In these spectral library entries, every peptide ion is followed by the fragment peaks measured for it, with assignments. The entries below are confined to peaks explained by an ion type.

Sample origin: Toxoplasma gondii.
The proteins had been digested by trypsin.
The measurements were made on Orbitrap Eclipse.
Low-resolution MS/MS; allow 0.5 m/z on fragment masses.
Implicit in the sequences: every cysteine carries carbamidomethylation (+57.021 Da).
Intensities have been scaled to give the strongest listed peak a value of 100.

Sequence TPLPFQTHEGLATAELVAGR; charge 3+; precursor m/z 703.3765
120.1 19 immonium F
171.1 20 a2
199.1 16 b2
312.2 12 b3
515.4 19 y5
555.3 12 b10++
611.4 15 b11++
644.5 11 y6
662.6 16 y13++
669.9 14 y19+++
715.4 10 y7
816.6 19 y8
899.2 100 y17++
1057.6 16 y11
Posterior probability: 0.99

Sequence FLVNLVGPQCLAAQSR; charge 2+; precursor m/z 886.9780
233.2 14 a2
261.2 16 b2
461.3 8 y4
474.3 11 b4
532.4 8 y5
559.4 7 a5
570.4 7 b5-NH3
587.4 19 b5
588.4 9 b5 13C
805.4 7 y7
1030.6 30 y9
1031.6 22 y9 13C
1087.7 100 y10
1088.7 66 y10 13C
1128.7 11 b10
1186.7 32 y11
1187.7 29 y11 13C
1413.8 8 y13
1414.8 8 y13 13C
Posterior probability: 0.99

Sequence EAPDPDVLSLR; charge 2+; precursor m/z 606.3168
86.0 10 immonium L/I
102.0 6 a1
173.1 11 a2
175.1 5 y1
183.1 6 b2-H2O
201.1 8 b2
375.3 9 y3
400.4 56 y7++
457.9 5 y8++
488.3 16 y4
489.3 4 y4 13C
497.4 3 y9-H2O++
506.4 33 y9++
542.0 3 y10++
587.5 16 y5
588.5 8 y5 13C
702.5 10 y6
703.5 4 y6 13C
799.6 100 y7
800.5 30 y7 13C
914.5 16 y8
915.4 8 y8 13C
1011.7 11 y9
1012.6 7 y9 13C
Posterior probability: 0.99